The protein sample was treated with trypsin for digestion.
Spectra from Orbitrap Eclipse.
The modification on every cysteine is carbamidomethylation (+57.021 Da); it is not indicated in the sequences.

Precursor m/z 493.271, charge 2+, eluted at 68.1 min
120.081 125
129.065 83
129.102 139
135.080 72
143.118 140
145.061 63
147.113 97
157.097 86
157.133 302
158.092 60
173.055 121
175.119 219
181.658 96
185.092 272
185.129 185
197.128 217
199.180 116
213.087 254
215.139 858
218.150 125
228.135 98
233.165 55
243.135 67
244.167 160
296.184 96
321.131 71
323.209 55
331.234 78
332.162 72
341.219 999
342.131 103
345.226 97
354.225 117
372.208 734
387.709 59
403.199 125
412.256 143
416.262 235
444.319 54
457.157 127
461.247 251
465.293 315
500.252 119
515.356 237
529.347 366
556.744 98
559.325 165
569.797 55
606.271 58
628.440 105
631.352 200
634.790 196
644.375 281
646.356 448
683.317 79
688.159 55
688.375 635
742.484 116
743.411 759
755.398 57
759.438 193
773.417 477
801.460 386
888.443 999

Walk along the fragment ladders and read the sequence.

Neutral mass 984.527 Da (precursor m/z 493.271, 2+).

Starting from water plus a proton (19.018), the y series reads from the C-terminus:
y1 147.113: +128.095 = K
y2 244.167: +97.054 = P
y3 341.219: +97.052 = P
y4 412.256: +71.037 = A
y5 559.325: +147.069 = F
y6 646.356: +87.031 = S
y7 743.411: +97.055 = P
Difference between MH+ and the last y ion: 242.12 = a gap that may be E + L/I, or K + N (this step gives no order)

These singly charged ions give only part of the sequence: [242.12 Da]PSFAPPK.

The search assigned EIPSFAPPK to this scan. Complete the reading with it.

242.12 = EI (calculated 242.127)
Its calculated mass is 984.528 Da, and the precursor gives 984.527.

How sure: 0.99
What each peak is: 120.081 [imm(F)]; 129.102 [y1-H2O]; 147.113 [y1]; 215.139 [a2]; 243.135 [b2]; 244.167 [y2]; 323.209 [y3-H2O]; 332.162 [internal PSF]; 341.219 [y3]; 372.208 [y7++]; 403.199 [internal PSFA]; 412.256 [y4]; 500.252 [internal PSFAP]; 559.325 [y5]; 646.356 [y6]; 743.411 [y7]
Probably co-isolated: ALLGGLGAASR (2+), giving 175.119 [y1]; 185.129 [b2]; 461.247 [y5]; 631.352 [y7]; 688.375 [y8]; 801.460 [y9]